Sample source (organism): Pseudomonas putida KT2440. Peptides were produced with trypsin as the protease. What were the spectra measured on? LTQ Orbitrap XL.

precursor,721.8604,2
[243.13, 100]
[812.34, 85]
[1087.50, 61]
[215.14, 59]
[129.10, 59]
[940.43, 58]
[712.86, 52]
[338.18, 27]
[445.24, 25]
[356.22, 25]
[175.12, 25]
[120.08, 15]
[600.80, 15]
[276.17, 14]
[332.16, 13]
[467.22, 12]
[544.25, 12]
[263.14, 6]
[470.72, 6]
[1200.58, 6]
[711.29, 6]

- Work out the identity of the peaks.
  y1 +R	175.12
y2 +Y	338.18
y3 +E	467.22
y5 +ED	711.29
y6 +T	812.34
y7 +K	940.43
y7++	470.72
y8 +F	1087.50
y8++	544.25
y9 +L	1200.58
y9++	600.80
b2 +EL	243.13
b3 +L	356.22
a2	215.14
precursor-H2O++	712.86
FK internal	276.17
Imm-F	120.08

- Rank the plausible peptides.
  ELLFKTEDEYR (99%)